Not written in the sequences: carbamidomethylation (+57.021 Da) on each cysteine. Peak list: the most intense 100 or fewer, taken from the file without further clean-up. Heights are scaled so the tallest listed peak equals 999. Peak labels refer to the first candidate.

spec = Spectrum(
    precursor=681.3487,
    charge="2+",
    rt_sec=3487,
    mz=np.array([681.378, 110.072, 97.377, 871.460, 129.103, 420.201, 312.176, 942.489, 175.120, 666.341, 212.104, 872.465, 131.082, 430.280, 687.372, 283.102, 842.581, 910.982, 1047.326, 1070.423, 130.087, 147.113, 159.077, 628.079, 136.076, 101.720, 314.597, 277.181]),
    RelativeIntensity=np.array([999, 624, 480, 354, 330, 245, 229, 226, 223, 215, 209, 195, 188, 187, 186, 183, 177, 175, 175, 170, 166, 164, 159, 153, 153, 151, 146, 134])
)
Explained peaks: 175.12 -> y1 | 430.28 -> y4 | 687.37 -> y7 | 871.46 -> y9 | 942.49 -> y10 | 212.10 -> b3 | 420.20 -> b5 | 110.07 -> imm(H) | 872.47 -> y9 13C
Peptide: PGGAHAPSAADALAR, probability 90%
PTMs: none; Formula: C57H92N20O19; Calculated mass: 1360.6848 Da; Mass error: -1.4 ppm; Matched intensity: 35%; Backbone bonds with an ion: 6 of 14; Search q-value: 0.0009; Species: Chlamydomonas reinhardtii

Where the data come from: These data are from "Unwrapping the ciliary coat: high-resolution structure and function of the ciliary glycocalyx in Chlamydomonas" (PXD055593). Sample source (organism): Chlamydomonas reinhardtii. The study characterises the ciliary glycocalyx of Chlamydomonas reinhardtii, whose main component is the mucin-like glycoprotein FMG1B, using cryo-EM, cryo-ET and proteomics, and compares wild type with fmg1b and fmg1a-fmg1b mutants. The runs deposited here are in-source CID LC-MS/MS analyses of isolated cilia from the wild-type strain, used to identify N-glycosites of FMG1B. Sample conditions: strain: M32; genotype: wild type; material: isolated cilia. Enzyme: trypsin. The fragmentation method was HCD, and the measurements were made on Q Exactive HF.